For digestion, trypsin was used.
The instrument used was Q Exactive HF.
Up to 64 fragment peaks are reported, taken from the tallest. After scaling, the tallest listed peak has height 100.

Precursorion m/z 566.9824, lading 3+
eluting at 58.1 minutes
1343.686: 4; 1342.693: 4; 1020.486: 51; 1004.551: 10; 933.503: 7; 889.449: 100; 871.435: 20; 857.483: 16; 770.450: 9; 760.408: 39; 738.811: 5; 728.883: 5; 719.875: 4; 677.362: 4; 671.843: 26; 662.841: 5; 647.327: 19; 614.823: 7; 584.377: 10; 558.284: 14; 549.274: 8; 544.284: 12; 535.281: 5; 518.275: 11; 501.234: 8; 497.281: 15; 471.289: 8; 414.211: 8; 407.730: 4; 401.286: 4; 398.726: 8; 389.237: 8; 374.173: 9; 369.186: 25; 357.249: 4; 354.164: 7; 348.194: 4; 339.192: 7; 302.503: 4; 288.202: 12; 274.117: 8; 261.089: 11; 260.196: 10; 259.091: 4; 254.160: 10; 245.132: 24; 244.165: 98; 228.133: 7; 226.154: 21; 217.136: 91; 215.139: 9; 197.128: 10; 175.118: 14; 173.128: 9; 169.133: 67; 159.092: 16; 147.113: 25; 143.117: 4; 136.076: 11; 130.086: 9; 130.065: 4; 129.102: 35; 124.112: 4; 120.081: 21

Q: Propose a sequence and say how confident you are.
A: RPDKPTFSWINIPK
ID confidence: 0.99
Alternatives: none

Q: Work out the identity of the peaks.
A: 120.08 (Imm-F), 129.10 (y(1)-H2O), 130.09 (y(1)-NH3), 147.11 (y(1)), 159.09 (Imm-W), 226.15 (y(2)-H2O), 244.17 (y(2)), 254.16 (b(2)), 339.19 (b(6)-H2O(2+)), 348.19 (b(6)(2+)), 357.25 (y(3)), 369.19 (b(3)), 414.21 (internal-WIN), 471.29 (y(4)), 497.28 (b(4)), 549.27 (b(9)-H2O(2+)), 558.28 (b(9)(2+)), 584.38 (y(5)), 614.82 (b(10)(2+)), 662.84 (b(11)-H2O(2+)), 671.84 (b(11)(2+)), 677.36 (b(6)-H2O), 719.88 (b(12)-NH3(2+)), 770.45 (y(6)), 857.48 (y(7)), 1004.55 (y(8)), 1342.69 (b(11)), 1343.69 (b(11)+i)

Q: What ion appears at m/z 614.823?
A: The peak at m/z 614.823 comes from b(10)(2+), that is, the first 10 residues (RPDKPTFSWI), charge 2+.

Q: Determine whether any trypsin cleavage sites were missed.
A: No, none.

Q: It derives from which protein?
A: Neuroglian (A0A7M7TAD1), residues 1014 to 1027; the same sequence is also encoded elsewhere (other genes: 2).